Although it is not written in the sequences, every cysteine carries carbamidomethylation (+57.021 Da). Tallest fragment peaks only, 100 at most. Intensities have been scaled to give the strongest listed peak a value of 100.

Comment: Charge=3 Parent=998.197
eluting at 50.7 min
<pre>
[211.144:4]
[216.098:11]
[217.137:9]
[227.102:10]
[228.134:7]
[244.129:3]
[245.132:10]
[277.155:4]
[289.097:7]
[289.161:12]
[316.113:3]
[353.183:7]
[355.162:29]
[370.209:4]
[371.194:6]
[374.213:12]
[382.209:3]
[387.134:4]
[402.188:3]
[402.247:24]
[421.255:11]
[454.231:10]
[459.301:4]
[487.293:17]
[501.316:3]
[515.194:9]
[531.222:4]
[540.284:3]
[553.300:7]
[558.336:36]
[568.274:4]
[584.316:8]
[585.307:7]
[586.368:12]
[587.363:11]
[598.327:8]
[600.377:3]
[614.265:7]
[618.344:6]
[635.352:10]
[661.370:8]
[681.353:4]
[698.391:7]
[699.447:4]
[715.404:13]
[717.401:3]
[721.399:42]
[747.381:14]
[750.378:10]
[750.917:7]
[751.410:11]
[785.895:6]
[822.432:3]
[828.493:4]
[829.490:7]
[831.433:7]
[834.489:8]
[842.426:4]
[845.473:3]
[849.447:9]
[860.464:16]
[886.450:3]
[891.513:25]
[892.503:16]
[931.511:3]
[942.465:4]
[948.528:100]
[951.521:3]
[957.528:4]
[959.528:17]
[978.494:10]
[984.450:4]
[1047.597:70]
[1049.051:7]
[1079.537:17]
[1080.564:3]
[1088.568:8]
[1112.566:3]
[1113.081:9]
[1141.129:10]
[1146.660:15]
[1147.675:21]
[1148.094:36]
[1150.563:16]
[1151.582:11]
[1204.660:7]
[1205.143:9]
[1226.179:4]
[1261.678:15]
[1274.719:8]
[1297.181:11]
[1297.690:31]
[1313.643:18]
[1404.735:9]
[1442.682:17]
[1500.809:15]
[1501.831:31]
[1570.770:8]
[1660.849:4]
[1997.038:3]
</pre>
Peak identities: 421.26 [y_3], 635.35 [y_5], 750.38 [y_6], 849.45 [y_7], 978.49 [y_8], 1079.54 [y_9], 1150.56 [y_10], 1313.64 [y_11], 1442.68 [y_12], 1570.77 [y_13], 785.90 [y_13^2], 842.43 [y_14^2], 942.47 [y_16^2], 1997.04 [y_17], 1112.57 [y_19^2], 1148.09 [y_20^2], 1204.66 [y_21^2], 1261.68 [y_22^2], 1297.18 [y_23^2], 1404.74 [y_25^2], 585.31 [b_6], 698.39 [b_7], 957.53 [b_18^2], 831.43 [y_7-18], 382.21 [b_4-18], 454.23 [b_5-17], 568.27 [b_6-17], 681.35 [b_7-17], 751.41 [b_8-18], 948.53 [b_18-18^2], 1113.08 [b_21-18^2], 370.21 [internal ANIA], 1297.69 [y_23^2 iso1]
Proposed sequence: LASQANIAQVLAELKEYATEVDVDFVR 0.99
Mods: none; Chemical formula: C133H214N34O44; Share of listed intensity explained: 37%; Backbone bonds with an ion: 19 of 26; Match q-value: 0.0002; Precursor neutral mass: 2991.569 Da; Order taken from the database: L1-A2, S3-Q4, Q9-V10, A12-E13, V23-D24, F25-R27

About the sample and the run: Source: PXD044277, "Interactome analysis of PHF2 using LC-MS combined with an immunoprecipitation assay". The specimen is from Homo sapiens. Sample conditions: strain: HepG2; material: cells; genotype: overexpression of Flag/SBP-tagged PHF2; extract: streptavidin affinity pull-down; treatment: bait: Flag/SBP-PHF2. Cleaved with trypsin. Acquisition details: instrument Q Exactive, fragmentation HCD.